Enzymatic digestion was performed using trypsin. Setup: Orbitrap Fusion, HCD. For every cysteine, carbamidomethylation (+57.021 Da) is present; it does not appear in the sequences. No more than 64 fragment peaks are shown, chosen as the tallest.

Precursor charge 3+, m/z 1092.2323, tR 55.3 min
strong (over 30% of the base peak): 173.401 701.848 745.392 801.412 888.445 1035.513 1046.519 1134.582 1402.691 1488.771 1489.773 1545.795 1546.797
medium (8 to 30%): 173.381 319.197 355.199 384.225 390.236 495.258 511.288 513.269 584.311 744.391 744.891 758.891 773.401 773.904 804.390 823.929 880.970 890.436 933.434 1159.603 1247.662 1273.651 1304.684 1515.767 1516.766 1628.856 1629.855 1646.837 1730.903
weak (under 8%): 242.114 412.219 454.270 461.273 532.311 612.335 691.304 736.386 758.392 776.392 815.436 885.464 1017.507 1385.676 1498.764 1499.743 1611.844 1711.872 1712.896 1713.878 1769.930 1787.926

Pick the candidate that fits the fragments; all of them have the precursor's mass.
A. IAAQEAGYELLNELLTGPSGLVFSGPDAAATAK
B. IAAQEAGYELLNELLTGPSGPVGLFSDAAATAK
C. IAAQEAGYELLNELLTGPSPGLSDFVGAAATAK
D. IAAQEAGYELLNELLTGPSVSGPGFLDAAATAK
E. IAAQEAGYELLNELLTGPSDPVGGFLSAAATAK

A - IAAQEAGYELLNELLTGPSGLVFSGPDAAATAK. Per candidate, the matched b and y ions number 28 for A, 23 for B, 22 for C, 22 for D and 22 for E.

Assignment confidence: 0.99
Peak annotations: 319.197 is y3+, 390.236 is y4+, 461.273 is y5+, 532.311 is y6+, 744.391 is y8+, 801.412 is y9+, 888.445 is y10+, 1035.513 is y11+, 1134.582 is y12+, 1247.662 is y13+, 1304.684 is y14+, 1488.771 is y16+, 744.891 is y16++, 1545.795 is y17+, 773.401 is y17++, 1646.837 is y18+, 823.929 is y18++, 384.225 is b4+, 513.269 is b5+, 584.311 is b6+, 804.390 is b8+, 933.434 is b9+, 1046.519 is b10+, 1159.603 is b11+, 1273.651 is b12+, 1402.691 is b13+, 1515.767 is b14+, 1628.856 is b15+, 1017.507 is y11-H2O+, 495.258 is b5-H2O+, 1611.844 is b15-NH3+, 776.392 is a8+, 242.114 is internal GPS, 355.199 is internal PSGL, 454.270 is internal PSGLV, 773.904 is y17++ 13C, 1489.773 is y16+ 13C, 1516.766 is b14+ 13C, 1546.797 is y17+ 13C, 1629.855 is b15+ 13C